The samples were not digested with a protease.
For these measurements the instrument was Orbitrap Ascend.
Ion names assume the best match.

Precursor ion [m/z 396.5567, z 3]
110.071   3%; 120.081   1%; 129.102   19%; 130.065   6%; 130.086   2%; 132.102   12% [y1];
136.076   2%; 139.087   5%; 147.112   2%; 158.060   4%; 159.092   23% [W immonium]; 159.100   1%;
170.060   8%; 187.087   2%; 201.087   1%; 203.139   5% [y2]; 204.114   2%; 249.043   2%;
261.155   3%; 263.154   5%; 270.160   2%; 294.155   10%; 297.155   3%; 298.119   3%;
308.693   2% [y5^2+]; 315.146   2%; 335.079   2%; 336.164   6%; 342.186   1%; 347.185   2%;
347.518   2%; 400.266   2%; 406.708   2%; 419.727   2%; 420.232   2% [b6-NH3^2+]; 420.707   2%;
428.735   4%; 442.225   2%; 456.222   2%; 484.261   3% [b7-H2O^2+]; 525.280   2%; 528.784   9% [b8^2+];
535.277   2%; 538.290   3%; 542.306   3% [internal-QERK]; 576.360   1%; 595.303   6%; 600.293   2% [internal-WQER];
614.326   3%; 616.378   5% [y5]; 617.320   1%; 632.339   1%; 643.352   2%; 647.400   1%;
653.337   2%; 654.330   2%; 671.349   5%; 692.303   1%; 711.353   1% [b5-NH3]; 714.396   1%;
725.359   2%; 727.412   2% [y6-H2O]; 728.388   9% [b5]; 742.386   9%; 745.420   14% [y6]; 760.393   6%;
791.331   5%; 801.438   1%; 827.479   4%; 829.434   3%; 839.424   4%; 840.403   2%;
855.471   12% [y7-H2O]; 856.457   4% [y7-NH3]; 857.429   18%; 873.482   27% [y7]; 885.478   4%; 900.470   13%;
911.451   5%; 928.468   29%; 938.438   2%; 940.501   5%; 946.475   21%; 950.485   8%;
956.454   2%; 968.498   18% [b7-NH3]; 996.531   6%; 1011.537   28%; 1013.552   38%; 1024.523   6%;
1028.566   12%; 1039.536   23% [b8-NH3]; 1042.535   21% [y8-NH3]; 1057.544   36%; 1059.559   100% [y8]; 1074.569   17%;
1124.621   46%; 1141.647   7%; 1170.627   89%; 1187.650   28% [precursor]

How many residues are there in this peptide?
Peptide length = 9 residues.

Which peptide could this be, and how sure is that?
KWQERKEAL (0.99)

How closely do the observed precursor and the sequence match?
The error is +2.0 ppm, given a calculated m/z of 396.5559.

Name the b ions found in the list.
b5 and b8.